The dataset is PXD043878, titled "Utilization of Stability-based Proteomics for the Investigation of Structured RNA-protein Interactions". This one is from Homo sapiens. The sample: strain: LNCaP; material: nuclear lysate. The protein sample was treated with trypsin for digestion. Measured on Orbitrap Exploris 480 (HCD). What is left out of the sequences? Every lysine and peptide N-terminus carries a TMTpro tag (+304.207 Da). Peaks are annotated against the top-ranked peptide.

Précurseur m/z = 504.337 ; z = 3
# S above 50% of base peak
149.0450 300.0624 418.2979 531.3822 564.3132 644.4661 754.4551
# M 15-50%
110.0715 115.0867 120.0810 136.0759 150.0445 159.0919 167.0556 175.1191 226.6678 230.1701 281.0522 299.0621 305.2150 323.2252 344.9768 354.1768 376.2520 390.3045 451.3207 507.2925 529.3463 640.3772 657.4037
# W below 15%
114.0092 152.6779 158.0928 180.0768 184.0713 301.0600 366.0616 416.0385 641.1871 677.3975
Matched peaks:
175.1191 y1 +R
529.3463 y5
657.4037 y6 +Q
754.4551 y7 +P
418.2979 b1 +L
531.3822 b2 +L
644.4661 b3 +L
158.0928 y1-NH3
640.3772 y6-NH3
390.3045 a1
354.1768 internal-PQGA
305.2150 intact tag
Peptide candidates: {"LLLIPQGAILR": "very strong"}
Backbone bonds with an ion: 7 of 10
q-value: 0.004
From protein: YEATS domain-containing protein 2 (YEATS2, Q9ULM3)
Neutral mass: 1509.989 Da
Residues whose order the peaks leave open: G7-L10